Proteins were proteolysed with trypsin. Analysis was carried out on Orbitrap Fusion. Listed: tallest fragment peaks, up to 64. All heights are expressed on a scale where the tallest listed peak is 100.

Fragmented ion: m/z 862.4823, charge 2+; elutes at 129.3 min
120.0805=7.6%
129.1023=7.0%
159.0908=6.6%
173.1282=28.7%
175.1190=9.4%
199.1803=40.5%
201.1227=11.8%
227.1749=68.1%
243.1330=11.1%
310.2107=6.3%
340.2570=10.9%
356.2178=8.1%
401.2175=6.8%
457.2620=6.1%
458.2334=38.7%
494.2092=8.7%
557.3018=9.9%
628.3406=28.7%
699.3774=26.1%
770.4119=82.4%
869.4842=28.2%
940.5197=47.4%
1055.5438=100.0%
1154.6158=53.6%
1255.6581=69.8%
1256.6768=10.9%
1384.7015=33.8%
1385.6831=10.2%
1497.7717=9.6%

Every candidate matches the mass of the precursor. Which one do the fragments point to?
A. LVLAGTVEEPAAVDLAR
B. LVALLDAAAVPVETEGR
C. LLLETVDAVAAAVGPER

It's C: LLLETVDAVAAAVGPER. In terms of matched b and y ions, the counts are 1 for A, 1 for B and 16 for C.

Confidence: high
Explained peaks: y11 (1055.5438), y8 (770.4119), y13 (1255.6581), b2 (227.1749), y12 (1154.6158), y10 (940.5197), a2 (199.1803), y4 (458.2334), y14 (1384.7015), y6 (628.3406), int TV-CO (173.1282), y9 (869.4842), y7 (699.3774), int TV (201.1227), int LE (243.1330), b3 (340.2570), y5 (557.3018), y15 (1497.7717), y1 (175.1190), int LLE (356.2178), y3 (401.2175), int LLET (457.2620)